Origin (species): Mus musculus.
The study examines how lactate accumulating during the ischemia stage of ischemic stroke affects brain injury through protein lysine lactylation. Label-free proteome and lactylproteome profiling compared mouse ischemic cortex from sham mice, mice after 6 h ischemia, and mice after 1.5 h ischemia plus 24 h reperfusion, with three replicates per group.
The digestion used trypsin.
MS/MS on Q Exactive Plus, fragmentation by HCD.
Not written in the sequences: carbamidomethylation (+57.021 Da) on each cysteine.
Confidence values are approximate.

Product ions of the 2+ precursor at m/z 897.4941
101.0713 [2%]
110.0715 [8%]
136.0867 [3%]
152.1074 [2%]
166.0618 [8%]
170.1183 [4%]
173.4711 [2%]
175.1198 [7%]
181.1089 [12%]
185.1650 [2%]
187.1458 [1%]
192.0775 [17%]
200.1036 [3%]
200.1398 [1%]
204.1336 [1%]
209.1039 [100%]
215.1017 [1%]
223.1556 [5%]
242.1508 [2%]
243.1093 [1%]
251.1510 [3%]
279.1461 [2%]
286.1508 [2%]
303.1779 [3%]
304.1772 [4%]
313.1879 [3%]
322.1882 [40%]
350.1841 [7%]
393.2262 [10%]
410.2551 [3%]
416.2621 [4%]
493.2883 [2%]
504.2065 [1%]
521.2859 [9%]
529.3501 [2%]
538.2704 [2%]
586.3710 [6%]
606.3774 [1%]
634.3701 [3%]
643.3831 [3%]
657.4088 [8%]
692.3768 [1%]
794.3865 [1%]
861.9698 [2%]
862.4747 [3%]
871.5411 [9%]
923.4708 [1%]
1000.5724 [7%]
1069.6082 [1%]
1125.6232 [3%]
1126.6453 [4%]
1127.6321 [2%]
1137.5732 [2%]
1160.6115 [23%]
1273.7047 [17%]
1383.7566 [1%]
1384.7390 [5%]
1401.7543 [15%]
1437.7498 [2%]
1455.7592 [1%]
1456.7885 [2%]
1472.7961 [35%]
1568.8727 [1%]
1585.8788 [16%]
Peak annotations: 175.1198 -> y1 +R, 303.1779 -> y2 +Q, 416.2621 -> y3 +L, 529.3501 -> y4 +L, 586.3710 -> y5 +G, 657.4088 -> y6 +A, 871.5411 -> y7 +K[hydroxyisobutyryl], 1000.5724 -> y8 +E, 1160.6115 -> y9 +C, 1273.7047 -> y10 +L, 1401.7543 -> y11 +Q, 1472.7961 -> y12 +A, 1585.8788 -> y13 +I, 861.9698 -> y14 2+ +H, 209.1039 -> b2 +AH, 322.1882 -> b3 +I, 393.2262 -> b4 +A, 521.2859 -> b5 +Q, 634.3701 -> b6 +L, 1137.5732 -> b9 +CEK[hydroxyisobutyryl], 286.1508 -> y2-NH3, 1383.7566 -> y11-H2O, 1384.7390 -> y11-NH3, 692.3768 -> y11-H2O 2+, 1455.7592 -> y12-NH3, 1568.8727 -> y13-NH3, 304.1772 -> b3-H2O, 181.1089 -> a2, 493.2883 -> a5, 606.3774 -> a6, 200.1036 -> int AQ, 223.1556 -> int HI-CO, 242.1508 -> int QL, 251.1510 -> int HI, 313.1879 -> int IAQ, 101.0713 -> immonium Q, 110.0715 -> immonium H, 862.4747 -> y14 2+ isotope
Likeliest peptide: AHIAQLCEK[hydroxyisobutyryl]AGLLQR, very likely, 90%
PTMs: hydroxyisobutyrylation on K9 | Chemical formula: C77H132N24O23S | Monoisotopic mass: 1792.9618 Da | Matched intensity: 83% | Bond coverage: 14 of 14 | Order taken from the database: none